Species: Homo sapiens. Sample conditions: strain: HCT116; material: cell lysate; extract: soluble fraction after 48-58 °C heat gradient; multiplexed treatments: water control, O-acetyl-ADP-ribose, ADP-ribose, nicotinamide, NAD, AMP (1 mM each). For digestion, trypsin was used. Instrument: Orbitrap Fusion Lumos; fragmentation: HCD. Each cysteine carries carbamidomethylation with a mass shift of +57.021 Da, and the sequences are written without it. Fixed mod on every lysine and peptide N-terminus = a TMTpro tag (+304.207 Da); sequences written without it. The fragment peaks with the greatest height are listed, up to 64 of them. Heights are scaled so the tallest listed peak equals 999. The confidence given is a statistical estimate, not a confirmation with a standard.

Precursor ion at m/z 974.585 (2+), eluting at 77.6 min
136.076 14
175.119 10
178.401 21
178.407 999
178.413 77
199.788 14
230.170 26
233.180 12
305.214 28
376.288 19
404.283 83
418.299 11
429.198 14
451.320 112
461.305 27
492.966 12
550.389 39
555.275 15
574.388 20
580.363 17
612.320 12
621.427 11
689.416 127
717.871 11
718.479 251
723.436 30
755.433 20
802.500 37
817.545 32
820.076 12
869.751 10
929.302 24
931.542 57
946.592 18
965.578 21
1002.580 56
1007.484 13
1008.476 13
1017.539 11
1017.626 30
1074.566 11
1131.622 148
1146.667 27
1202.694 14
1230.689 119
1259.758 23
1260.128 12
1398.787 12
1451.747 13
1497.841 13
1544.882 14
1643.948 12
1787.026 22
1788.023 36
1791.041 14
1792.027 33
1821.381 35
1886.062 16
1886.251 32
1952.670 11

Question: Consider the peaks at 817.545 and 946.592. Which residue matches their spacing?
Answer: Gap of 129.047 observed, consistent with residue mass 129.043 for glutamate (E).

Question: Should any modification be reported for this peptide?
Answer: Modifications to report: none.

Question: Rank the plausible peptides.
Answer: VGLDIEAEVPAVK (confident)

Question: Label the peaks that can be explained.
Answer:
whole tag: 305.214
a1: 376.288
b1: 404.283
internal-DIEA: 429.198
y1: 451.320
b2: 461.305
y2: 550.389
b3: 574.388
y3: 621.427
b4: 689.416
y4: 718.479
b5: 802.500
y5: 817.545
b6: 931.542
y6: 946.592
prec-H2O++: 965.578
b7: 1002.580
y7: 1017.626
b8: 1131.622
y8: 1146.667
a9: 1202.694
b9: 1230.689
y9: 1259.758
b11: 1398.787
b12: 1497.841
y12: 1544.882

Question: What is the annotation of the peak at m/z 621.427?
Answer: m/z 621.427 is due to y3, that is, the last 3 residues (AVK), charge 1+.

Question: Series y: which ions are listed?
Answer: y1, y2, y3, y4, y5, y6, y7, y8, y9 and y12.